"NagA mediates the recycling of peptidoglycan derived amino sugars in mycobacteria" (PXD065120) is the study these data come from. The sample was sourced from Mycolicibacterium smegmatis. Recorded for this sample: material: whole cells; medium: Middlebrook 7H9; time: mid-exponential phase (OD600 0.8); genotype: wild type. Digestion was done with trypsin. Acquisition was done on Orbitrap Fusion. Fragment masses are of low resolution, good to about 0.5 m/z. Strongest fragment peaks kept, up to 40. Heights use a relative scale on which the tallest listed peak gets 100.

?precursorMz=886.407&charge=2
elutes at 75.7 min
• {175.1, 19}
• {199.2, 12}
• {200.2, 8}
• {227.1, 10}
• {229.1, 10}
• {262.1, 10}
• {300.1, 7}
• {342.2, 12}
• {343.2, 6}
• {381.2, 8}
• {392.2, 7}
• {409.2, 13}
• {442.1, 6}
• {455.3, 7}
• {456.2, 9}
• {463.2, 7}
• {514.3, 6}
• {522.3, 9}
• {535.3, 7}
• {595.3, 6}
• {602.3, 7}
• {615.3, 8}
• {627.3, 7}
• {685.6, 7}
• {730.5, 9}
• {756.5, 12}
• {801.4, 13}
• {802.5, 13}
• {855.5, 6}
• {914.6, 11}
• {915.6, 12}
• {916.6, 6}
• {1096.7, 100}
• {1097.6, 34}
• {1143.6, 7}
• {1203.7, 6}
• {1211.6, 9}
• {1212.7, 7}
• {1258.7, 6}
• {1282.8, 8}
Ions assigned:
175.1	y1 +R
262.1	y2 +S
409.2	y3 +F
522.3	y4 +L
756.5	y6 +AY
855.5	y7 +V
1096.7	y10 +PGS
1211.6	y11 +D
1282.8	y12 +A
229.1	b3 +NGG
392.2	y3-NH3
1097.6	y10 13C
1212.7	y11 13C
Leading candidate: NGGNM(+15.99)ADPGSVAYLFSR (99%)
Modified residues: oxidation on M5; Theoretical neutral mass: 1770.7995 Da; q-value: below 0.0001; Protein match: Probable transcriptional regulatory protein MSMEG_2940/MSMEI_2866 (MSMEG_2940, A0QWH1); Location: 121-137; Protein's organism: Mycolicibacterium smegmatis; Measured neutral mass: 1770.799 Da; Order taken from the database: N1-G3, N4-M5, P8-S10, A12-Y13